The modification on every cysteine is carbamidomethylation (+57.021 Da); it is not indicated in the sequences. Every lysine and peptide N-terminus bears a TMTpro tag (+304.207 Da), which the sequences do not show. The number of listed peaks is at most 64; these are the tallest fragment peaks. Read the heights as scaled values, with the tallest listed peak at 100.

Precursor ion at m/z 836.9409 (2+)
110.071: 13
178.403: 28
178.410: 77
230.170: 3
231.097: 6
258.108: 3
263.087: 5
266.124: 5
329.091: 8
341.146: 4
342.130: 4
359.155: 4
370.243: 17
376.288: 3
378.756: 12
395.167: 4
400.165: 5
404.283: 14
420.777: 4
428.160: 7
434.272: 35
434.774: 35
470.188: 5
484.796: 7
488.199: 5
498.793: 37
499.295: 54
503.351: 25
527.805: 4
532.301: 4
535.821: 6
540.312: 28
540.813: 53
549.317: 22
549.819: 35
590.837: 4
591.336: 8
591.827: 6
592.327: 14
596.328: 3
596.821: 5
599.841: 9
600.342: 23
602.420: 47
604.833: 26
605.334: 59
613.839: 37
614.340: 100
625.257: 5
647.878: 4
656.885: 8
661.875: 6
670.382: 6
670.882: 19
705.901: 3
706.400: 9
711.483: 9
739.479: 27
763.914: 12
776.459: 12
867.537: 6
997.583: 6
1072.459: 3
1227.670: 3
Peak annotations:
263.087	y2 +DE
404.283	b1 +V
503.351	b2 +V
602.420	b3 +V
739.479	b4 +H
867.537	b5 +Q
498.793	b6++ +E
549.317	b7++ +T
613.839	b8++ +E
670.382	b9++ +I
705.901	b10++ +A
540.312	b7-H2O++
604.833	b8-H2O++
376.288	a1
711.483	a4
341.146	int QET-H2O
359.155	int QET
395.167	int HQE
488.199	int QETE
110.071	Imm-H
Best hit: VVVHQETEIADE (99%)
Bond coverage: 10 of 11
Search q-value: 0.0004
Protein: Protein 4.1 (EPB41, P11171)
Residues: 853-864
Precursor neutral mass: 1671.867 Da
Order not shown by the fragments: D11-E12

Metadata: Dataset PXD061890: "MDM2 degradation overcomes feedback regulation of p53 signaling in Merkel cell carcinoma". Taxon: Homo sapiens. The sample was digested using trypsin. Acquisition details: instrument Orbitrap Fusion Lumos, fragmentation HCD.